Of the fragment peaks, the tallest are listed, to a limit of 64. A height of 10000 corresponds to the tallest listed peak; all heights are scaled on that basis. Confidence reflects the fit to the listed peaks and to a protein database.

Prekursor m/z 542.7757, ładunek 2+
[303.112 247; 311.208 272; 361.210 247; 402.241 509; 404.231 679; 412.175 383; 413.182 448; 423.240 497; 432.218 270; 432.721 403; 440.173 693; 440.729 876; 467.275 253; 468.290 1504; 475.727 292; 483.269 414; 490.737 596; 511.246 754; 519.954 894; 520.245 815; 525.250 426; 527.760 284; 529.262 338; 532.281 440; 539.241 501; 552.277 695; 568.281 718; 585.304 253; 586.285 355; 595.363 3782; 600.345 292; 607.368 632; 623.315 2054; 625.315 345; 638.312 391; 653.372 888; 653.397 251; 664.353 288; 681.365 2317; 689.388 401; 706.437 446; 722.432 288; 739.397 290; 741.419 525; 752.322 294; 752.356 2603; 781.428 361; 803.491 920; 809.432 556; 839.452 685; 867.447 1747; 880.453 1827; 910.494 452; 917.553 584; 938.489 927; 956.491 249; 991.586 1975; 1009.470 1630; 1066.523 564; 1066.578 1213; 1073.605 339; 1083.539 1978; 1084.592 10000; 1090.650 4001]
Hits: {"GFKEAEFTR": "90%"}
Mods: none
Elemental formula: C49H73N13O15
Mass error: +1.8 ppm
Bond coverage: 4 of 8
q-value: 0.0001
From protein: Serine hydroxymethyltransferase (glyA, Q9A8J6)
Residues: 379-387
Protein's organism: Caulobacter vibrioides
Observed mass: 1083.537 Da
Explained peaks:
  432.22 y7-NH3++
  440.73 y7++
  552.28 y4
  623.32 y5
  752.36 y6
  880.45 y7
Another precursor seems to contribute: AC[Carbamidomethyl]AHVVGNPVRPPVR [z=3] - b3 303.11, b4 440.17, y4 468.29, b5 539.24, b6 638.31, y9 991.59, y10 1090.65

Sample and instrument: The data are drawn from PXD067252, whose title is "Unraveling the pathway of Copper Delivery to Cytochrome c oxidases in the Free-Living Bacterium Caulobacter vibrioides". In terms of species, the sample is from Caulobacter vibrioides NA1000. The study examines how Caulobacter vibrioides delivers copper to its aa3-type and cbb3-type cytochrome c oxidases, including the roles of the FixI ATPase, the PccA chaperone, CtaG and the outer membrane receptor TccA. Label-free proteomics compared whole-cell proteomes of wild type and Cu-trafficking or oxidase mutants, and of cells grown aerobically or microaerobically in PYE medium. The sample: strain: NA1000; material: whole cells. Protease used: trypsin. Analysis was carried out on timsTOF Pro.